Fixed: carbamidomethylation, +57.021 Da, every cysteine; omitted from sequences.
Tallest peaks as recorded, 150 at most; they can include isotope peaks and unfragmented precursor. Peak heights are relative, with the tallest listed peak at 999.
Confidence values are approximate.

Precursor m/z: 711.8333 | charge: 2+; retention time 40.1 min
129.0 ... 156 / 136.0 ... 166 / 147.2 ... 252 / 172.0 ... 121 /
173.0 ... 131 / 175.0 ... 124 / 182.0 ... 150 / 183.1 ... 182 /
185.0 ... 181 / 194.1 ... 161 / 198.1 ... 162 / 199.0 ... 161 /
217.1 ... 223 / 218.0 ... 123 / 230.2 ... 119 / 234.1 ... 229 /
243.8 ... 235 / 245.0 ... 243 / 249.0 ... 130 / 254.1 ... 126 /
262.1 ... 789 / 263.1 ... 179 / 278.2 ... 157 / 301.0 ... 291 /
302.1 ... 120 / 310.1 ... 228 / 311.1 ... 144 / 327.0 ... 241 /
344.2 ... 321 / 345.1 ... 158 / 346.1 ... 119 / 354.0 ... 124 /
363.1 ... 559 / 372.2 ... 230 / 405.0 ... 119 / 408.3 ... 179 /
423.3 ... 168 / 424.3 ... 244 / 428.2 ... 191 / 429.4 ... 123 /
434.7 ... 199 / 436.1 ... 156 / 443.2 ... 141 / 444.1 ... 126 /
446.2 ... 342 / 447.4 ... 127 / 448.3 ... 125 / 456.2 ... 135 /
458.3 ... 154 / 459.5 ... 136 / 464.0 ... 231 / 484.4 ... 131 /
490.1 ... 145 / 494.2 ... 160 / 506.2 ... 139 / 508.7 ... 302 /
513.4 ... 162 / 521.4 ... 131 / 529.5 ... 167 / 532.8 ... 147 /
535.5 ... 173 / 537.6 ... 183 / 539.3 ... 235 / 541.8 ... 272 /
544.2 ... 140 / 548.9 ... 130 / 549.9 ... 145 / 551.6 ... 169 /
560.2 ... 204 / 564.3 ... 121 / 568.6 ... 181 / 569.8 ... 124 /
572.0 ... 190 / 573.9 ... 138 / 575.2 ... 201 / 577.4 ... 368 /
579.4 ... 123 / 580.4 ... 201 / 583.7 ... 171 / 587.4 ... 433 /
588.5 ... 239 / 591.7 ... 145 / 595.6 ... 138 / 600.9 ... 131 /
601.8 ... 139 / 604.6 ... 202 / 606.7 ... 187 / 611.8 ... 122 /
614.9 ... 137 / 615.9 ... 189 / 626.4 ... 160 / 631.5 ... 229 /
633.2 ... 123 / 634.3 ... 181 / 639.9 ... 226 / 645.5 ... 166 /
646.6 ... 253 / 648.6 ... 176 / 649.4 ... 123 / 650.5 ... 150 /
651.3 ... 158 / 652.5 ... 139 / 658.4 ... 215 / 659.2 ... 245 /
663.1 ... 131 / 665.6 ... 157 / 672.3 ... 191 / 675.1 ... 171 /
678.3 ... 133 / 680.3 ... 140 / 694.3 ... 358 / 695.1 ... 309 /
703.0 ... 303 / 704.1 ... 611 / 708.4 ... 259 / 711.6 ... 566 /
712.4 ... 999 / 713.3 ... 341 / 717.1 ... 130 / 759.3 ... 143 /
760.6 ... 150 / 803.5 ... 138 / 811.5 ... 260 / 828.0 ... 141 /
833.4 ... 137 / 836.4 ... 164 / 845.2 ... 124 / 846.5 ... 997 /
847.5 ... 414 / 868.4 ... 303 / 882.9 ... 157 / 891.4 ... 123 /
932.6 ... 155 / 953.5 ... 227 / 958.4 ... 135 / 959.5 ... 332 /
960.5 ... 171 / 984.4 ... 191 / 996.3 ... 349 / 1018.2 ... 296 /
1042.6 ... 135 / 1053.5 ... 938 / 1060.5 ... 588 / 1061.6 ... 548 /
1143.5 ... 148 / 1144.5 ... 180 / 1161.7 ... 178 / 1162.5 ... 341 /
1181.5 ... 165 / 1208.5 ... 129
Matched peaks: 136.0: imm Y, 147.2: y1, 234.1: a2, 245.0: b2-NH3, 262.1: b2, 310.1: y2, 363.1: b3, 424.3: y3, 446.2: b4-H2O, 560.2: b5-NH3, 577.4: b5, 587.4: y4, 658.4: y5, 703.0: parent-H2O²⁺, 759.3: y6, 836.4: b8, 846.5: y7, 847.5: y7 isotope, 959.5: y8, 960.5: y8 isotope, 1060.5: y9, 1161.7: y10
Putative peptide: M[Oxidation]NTTLSTAYNYK
How sure: 99%
PTMs: oxidation on M1
Formula: C61H95N15O22S
Error: +1.7 ppm
Precursor neutral mass: 1421.652 Da
Residues the ladder does not order: M1-N2

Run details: The enzyme used for digestion was trypsin. Instrument: Orbitrap Fusion, HCD. Fragment masses are of low resolution, good to about 0.5 m/z.